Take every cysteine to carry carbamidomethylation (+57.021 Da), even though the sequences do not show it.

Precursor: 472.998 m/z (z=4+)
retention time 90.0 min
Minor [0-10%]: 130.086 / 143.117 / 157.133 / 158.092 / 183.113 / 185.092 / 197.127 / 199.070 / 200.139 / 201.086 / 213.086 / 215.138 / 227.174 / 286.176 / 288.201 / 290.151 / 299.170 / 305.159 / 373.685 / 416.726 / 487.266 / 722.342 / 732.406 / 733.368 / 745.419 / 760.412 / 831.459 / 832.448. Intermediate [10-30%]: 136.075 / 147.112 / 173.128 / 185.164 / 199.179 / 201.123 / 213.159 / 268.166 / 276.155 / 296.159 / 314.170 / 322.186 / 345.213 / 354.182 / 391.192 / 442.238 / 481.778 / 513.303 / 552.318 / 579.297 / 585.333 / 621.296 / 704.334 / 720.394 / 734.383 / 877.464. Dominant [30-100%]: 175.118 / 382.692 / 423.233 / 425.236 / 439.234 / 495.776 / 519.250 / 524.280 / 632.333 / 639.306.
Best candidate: AVRN[+0.9840]HQGLLLM[+15.9949]DTTFR [probable]
Calculated mass: 1887.9625 Da | Intensity explained: 52% | Precursor neutral mass: 1887.963 Da | Order taken from the database: A1-N4
Fragment assignments:
b8++ 439.234
b9++ 495.776
b7++ 382.692
y5 639.306
y3 423.233
y1 175.118
y4 524.280
y5-H2O 621.296
b5 579.297
int LL-CO 199.179
y2 322.186
b10++ 552.318
b6++ 354.182
b4 442.238
b8 877.464
y2-NH3 305.159
b5++ 290.151
b9-NH3++ 487.266
y6-CH4SO 722.342
y1-NH3 158.092
a2 143.117
int QGL 299.170
int LL 227.174
b7-H2O++ 373.685

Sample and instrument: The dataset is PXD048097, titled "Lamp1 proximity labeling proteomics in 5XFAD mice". Origin (species): Mus musculus. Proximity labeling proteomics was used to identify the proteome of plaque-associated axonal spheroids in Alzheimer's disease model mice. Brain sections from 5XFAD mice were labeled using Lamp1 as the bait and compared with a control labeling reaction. Peptides were produced with trypsin as the protease. MS2 spectra: HCD, acquired on Q Exactive.